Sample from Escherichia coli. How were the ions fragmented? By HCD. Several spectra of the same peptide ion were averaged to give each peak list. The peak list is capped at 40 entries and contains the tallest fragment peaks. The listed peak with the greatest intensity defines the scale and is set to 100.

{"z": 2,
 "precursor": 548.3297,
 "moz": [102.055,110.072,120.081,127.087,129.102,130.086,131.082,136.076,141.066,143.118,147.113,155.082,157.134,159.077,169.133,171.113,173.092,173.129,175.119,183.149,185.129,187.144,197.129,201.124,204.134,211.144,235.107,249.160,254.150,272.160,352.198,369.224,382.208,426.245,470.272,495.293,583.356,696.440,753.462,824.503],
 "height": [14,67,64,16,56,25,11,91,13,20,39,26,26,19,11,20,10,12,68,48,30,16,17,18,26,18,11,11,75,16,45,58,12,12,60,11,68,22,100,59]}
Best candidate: GTLAGLITPPR [0.99]
Mods: none
Formula: C49H86N14O14
Calculated monoisotopic mass: 1094.6448 Da
Matched intensity: 50%
Backbone bonds with an ion: 8 of 10
Species: Escherichia coli
Order not fixed by the main ion series: G1-T2
Fragment assignments: a2 = 131.082 | b2-H2O = 141.066 | GL-CO internal = 143.118 | LA-CO internal = 157.134 | b2 = 159.077 | GL internal = 171.113 | y1 = 175.119 | LA internal = 185.129 | b3-H2O = 254.150 | b3 = 272.160 | y3-NH3 = 352.198 | y3 = 369.224 | b5-H2O = 382.208 | y4 = 470.272 | b6-H2O = 495.293 | y5 = 583.356 | y6 = 696.440 | y7 = 753.462